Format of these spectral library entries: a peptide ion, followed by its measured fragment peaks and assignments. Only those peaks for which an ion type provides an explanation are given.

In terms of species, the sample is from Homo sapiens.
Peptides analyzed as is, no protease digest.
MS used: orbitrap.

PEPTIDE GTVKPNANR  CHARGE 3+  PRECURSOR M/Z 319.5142
- [70.066,12.2] [P immonium]
- [72.082,8.4] [V immonium]
- [74.061,13.8] [T immonium]
- [84.081,9.6] [K-NH3 immonium]
- [131.082,18.7] [a2]
- [141.066,2.8] [b2-H2O]
- [159.077,8.6] [b2]
- [175.119,4.6] [y1]
- [212.104,1.9] [int. PN]
- [228.171,4.1] [int. VK]
- [272.135,1.7] [y2-NH3]
- [289.162,5.5] [y2]
- [360.199,9.6] [y3]
- [457.216,1.5] [y4-NH3]
- [474.243,7.3] [y4]
- [554.269,10.0] [y5-NH3]
- [571.294,100.0] [y5]
- [682.364,5.9] [y6-NH3]
- [699.387,25.2] [y6]
- [798.459,6.6] [y7]
Est. probability: 99%

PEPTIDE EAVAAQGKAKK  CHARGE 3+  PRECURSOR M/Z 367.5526
- [84.044,9.5] [E-H2O immonium]
- [84.081,11.9] [K-NH3 immonium]
- [101.072,11.0] [Q immonium]
- [102.056,5.8] [a1]
- [115.087,13.5] [int. AA-CO]
- [129.103,18.5] [y1-H2O]
- [130.087,7.9] [y1-NH3]
- [143.082,12.3] [int. AA]
- [143.118,14.6] [int. AV-CO]
- [147.113,15.1] [y1]
- [171.113,12.0] [int. AV]
- [173.093,9.9] [a2]
- [183.077,15.8] [b2-H2O]
- [200.103,5.2] [int. AQ]
- [201.087,4.4] [b2]
- [282.146,10.5] [b3-H2O]
- [346.240,2.2] [y3]
- [531.359,22.4] [y5]
- [642.391,21.5] [y6-NH3]
- [659.413,10.0] [y6]
- [730.447,43.8] [y7]
- [801.487,100.0] [y8]
- [900.566,21.1] [y9]
Est. probability: 99%

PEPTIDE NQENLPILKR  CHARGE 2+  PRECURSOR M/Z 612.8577
- [86.096,10.7] [L/I immonium]
- [87.056,9.6] [a1]
- [175.119,23.3] [y1]
- [226.083,20.9] [b2-NH3]
- [243.109,31.4] [b2]
- [303.213,5.3] [y2]
- [355.124,7.8] [b3-NH3]
- [372.152,13.7] [b3]
- [416.300,10.2] [y3]
- [469.168,5.2] [b4-NH3]
- [486.194,8.9] [b4]
- [582.250,6.1] [b5-NH3]
- [599.279,9.0] [b5]
- [626.435,100.0] [y5]
- [739.520,20.3] [y6]
- [836.540,5.0] [y7-NH3]
- [853.571,46.6] [y7]
- [964.589,7.3] [y8-H2O]
- [965.578,9.0] [y8-NH3]
- [982.607,78.3] [y8]
- [1110.656,5.7] [y9]
Est. probability: 99%